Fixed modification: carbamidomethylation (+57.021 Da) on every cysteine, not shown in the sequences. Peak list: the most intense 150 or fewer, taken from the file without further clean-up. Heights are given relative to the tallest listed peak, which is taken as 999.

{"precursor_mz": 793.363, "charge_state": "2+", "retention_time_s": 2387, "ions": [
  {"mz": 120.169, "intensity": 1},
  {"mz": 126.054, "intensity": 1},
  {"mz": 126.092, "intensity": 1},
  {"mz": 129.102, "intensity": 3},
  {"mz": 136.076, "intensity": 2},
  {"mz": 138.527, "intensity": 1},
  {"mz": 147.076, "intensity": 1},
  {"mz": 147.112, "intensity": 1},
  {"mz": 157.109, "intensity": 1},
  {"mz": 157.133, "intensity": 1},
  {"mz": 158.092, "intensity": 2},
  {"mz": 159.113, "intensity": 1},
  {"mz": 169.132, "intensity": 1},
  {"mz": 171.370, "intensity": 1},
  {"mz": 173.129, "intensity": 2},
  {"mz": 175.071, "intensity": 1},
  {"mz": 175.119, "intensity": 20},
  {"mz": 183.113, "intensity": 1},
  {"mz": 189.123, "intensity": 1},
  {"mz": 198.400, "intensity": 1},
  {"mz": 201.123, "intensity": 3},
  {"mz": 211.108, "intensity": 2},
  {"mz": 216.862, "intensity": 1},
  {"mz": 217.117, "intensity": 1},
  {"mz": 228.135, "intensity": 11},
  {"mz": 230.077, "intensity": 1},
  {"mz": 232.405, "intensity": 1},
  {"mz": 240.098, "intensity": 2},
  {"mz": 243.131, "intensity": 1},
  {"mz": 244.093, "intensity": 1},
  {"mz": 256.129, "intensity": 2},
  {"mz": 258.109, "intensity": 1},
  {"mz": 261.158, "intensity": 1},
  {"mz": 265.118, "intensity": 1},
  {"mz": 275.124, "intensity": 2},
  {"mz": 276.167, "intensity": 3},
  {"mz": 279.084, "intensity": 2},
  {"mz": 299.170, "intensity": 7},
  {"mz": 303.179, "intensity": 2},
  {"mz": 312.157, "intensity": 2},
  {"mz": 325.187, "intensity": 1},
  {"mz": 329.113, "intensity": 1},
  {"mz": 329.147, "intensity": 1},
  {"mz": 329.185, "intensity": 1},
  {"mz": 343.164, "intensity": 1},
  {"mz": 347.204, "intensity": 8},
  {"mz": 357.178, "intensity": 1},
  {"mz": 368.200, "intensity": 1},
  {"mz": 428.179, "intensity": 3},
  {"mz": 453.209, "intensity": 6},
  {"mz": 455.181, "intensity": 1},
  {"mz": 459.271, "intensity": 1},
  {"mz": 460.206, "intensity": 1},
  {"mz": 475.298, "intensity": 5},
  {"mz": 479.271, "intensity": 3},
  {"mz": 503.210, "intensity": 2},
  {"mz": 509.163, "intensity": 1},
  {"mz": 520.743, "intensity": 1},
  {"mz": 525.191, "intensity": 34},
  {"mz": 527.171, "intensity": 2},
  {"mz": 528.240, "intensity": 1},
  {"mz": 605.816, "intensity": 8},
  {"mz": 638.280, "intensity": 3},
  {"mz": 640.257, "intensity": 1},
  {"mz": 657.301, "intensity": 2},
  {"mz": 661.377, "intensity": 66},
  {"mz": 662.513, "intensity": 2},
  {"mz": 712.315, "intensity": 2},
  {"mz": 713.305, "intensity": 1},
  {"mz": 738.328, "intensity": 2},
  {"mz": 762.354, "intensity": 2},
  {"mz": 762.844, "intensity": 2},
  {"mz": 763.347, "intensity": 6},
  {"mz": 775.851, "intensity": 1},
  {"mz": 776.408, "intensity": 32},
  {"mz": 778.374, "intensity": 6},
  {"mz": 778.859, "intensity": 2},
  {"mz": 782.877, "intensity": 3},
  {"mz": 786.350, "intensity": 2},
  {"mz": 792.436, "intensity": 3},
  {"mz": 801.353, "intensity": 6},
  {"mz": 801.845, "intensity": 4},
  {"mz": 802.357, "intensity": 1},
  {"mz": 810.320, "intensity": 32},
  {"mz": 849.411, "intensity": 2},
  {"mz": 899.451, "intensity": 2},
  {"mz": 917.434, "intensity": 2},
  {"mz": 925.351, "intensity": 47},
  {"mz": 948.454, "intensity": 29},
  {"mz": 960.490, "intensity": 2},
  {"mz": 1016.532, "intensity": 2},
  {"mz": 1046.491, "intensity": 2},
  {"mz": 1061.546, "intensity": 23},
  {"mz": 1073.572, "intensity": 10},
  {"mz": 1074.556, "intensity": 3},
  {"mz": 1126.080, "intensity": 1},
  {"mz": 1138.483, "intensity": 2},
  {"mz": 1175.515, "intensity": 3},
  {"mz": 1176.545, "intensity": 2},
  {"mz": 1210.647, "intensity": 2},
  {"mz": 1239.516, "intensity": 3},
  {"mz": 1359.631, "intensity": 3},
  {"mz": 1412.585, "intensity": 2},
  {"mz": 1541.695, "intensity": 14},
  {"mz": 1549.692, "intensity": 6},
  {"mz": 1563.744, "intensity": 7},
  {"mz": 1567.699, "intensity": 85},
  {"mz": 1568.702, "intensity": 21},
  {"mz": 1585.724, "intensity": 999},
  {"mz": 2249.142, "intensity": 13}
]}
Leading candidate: SSVNDIGDDWKATR with a sodium ion in place of a proton (+21.982 Da) (unlocalised)
Confidence in the match: 0.40
Observed mass: 1584.711 Da
Labelled peaks:
mz,ion
147.076,a2+
157.109,y1-H2O+
158.092,y1-NH3+
175.071,b2+
175.119,y1+
256.129,b3-H2O+
276.167,y2+
347.204,y3+
475.298,y4+
525.191,b5+
638.280,b6+
661.377,y5+
776.408,y6+
810.320,b8+
925.351,b9+
948.454,y8+
1061.546,y9+
1239.516,b11+
1585.724,precursor+

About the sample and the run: Species listed for the study: Homo sapiens and Mus musculus. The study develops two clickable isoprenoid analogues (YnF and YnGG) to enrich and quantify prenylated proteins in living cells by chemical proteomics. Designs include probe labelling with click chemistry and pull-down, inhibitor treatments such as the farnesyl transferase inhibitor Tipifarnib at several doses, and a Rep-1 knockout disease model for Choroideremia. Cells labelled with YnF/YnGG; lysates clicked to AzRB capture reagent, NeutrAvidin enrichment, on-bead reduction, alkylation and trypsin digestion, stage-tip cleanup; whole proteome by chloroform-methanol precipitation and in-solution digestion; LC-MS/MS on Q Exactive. Protein cleavage by trypsin. The mass spectrometer was Q Exactive.